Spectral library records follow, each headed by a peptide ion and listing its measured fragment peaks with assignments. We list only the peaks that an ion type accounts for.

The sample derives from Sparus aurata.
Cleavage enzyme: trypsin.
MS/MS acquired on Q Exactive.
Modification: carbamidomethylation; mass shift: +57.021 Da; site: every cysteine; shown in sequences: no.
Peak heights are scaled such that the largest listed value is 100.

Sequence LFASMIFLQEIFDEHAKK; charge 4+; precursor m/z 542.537
230.112	13	int(QE-CO)
233.164	100	a2
242.148	23	int(LQ)
258.107	26	int(QE)
261.158	61	b2
275.207	21	y2
346.242	17	y3
371.191	21	int(LQE)
419.228	13	b4
437.722	25	y7²⁺
483.302	20	y4
494.265	16	y8²⁺
522.273	14	a5
532.256	27	b5-H2O
549.782	17	y9-H2O²⁺
550.268	25	b5
558.787	18	y9²⁺
612.344	33	y5
613.808	28	y10-H2O²⁺
614.303	66	y10-NH3²⁺
663.347	19	b6
727.370	38	y6
752.892	13	y12²⁺
753.391	13	y12²⁺ iso1
874.436	73	y7
987.522	35	y8
1116.563	29	y9
Confidence: 0.99

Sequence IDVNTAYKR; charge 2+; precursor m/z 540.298
84.081	11	imm. K-NH3
86.097	100	imm. L/I
136.075	90	imm. Y
175.118	24	y1
201.123	12	a2
229.118	20	b2
376.705	7	y6²⁺
426.239	9	y7²⁺
466.275	5	y3
483.751	6	y8²⁺
537.312	9	y4
638.359	11	y5
752.401	18	y6
851.469	11	y7
966.496	10	y8
Confidence: 0.99

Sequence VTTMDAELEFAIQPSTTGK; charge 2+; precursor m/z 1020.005
147.112	28	y1
173.128	21	a2
183.112	18	b2-H2O
201.122	37	b2
590.312	100	y6
701.347	17	y7-NH3
718.364	16	y7
813.442	23	y8-H2O
831.454	22	y8
902.488	26	y9
1049.554	16	y10
1178.600	24	y11
1291.681	20	y12
Confidence: 0.99

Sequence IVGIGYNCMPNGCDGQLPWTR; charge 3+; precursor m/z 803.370
175.118	10	y1
185.164	19	a2
212.102	9	int(PN)
213.159	12	b2
269.123	9	int(PNG)
270.180	16	b3
275.080	6	int(NC)
276.166	8	y2
280.152	12	y4²⁺
284.138	4	int(PW)
406.119	3	int(NCM)
462.243	10	y3
495.164	3	int(GYNC)
542.270	6	y4-NH3
544.180	9	int(PNGCD)
559.296	100	y4
601.201	3	int(PNGCDG)
603.348	3	b6
672.379	26	y5
692.310	4	y12-NH3²⁺
700.819	12	y12²⁺
800.437	5	y6
857.459	30	y7
877.421	7	b8
972.485	21	y8
1008.462	7	b9
1132.515	6	y9
1189.537	14	y10
1303.579	7	y11
1382.624	5	y12-H2O
1383.613	10	y12-NH3
1400.633	24	y12
Confidence: 0.99

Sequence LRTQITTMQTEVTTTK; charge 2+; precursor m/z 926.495
129.102	59	y1-H2O
130.085	29	y1-NH3
147.112	66	y1
248.159	84	y2
253.164	30	b2-NH3
270.191	17	b2
349.206	81	y3
450.253	100	y4
549.321	52	y5
578.809	30	b10-H2O²⁺
587.812	39	b10²⁺
612.380	36	b5
643.328	30	b11-H2O²⁺
652.331	32	b11²⁺
713.428	23	b6
814.474	33	b7
907.466	17	y8
917.486	67	precursor-H2O²⁺
945.515	34	b8
1073.576	44	b9
1174.621	25	b10
1303.659	97	b11
1374.732	29	a12
1402.725	57	b12
1475.773	18	a13
1503.775	35	b13
1604.825	26	b14
Confidence: 0.99